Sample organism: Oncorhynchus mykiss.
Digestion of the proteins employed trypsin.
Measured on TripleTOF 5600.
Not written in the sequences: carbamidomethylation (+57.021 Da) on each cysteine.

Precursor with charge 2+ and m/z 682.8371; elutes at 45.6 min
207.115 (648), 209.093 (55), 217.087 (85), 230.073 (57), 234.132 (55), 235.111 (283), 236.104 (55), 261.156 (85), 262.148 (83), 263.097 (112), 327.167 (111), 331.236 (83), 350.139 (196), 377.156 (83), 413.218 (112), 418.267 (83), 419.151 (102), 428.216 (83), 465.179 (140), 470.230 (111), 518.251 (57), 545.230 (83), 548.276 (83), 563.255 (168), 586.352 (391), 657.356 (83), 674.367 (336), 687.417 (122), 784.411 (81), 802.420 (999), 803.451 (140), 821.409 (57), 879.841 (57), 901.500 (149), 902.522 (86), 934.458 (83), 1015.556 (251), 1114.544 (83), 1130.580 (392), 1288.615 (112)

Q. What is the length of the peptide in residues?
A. Its length is 13 residues.

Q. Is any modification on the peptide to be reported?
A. No, none to report.

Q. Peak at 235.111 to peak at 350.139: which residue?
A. Peak-to-peak difference 115.028; matches aspartate (D), residue mass 115.027.

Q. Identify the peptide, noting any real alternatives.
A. SFDNVDTPASALK
Estimated confidence: 99%
Other candidates: -

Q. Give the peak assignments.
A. {"a2": 207.12, "b2": 235.11, "y3": 331.24, "b3": 350.14, "y4": 418.27, "b5-H2O": 545.23, "b5": 563.26, "y6": 586.35, "y7": 687.42, "y8-H2O": 784.41, "y8": 802.42, "y9": 901.50, "y10": 1015.56, "y11": 1130.58}

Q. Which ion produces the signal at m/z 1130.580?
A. m/z: 1130.580 | Ion: y11 | Description: the last 11 residues (DNVDTPASALK), charge 1+

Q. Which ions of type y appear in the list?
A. y3, y4, y6, y7, y8, y9, y10 and y11.

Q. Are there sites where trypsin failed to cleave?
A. Count: 0.